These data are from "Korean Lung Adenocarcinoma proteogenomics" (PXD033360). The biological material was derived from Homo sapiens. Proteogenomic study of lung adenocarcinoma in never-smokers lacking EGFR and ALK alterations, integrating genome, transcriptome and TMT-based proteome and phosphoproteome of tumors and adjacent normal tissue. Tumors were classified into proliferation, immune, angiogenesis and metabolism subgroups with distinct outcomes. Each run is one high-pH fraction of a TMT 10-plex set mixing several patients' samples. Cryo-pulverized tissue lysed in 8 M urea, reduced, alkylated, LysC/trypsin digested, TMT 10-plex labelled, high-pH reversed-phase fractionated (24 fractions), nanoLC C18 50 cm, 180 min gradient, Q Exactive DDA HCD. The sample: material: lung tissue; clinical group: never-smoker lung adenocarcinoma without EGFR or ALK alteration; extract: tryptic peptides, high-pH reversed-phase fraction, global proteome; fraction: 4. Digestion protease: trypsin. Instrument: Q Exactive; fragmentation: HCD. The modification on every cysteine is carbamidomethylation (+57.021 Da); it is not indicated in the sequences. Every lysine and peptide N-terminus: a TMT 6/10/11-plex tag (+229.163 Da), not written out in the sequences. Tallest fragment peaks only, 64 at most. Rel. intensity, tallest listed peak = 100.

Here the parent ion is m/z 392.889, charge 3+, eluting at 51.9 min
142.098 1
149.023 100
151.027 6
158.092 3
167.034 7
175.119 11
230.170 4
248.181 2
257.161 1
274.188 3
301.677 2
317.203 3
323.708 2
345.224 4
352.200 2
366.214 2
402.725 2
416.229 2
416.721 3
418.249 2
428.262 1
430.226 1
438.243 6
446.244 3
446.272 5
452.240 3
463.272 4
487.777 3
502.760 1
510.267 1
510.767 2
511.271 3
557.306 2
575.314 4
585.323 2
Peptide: SERETAVR
Conf.: 0.99
PTMs: only the fixed ones; Formula: C45[13C]4H86N15[15N]O17; Monoisotopic mass: 1175.6461 Da; Intensity explained: 29%; Backbone bonds with an ion: 7 of 7; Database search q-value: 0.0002; Source protein: Prolyl 3-hydroxylase 1 (P3H1, Q32P28); Species: Homo sapiens; Observed mass: 1175.645 Da
Matched peaks:
175.119 → y1
446.272 → y4
230.170 → tag ion
345.224 → y3
575.314 → y5
416.721 → b5^2
452.240 → b6^2
158.092 → y1-NH3
446.244 → b2
274.188 → y2
317.203 → b1
585.323 → b3-NH3
418.249 → a2
366.214 → y6^2
301.677 → b3^2
557.306 → y5-H2O
257.161 → y2-NH3
428.262 → y4-H2O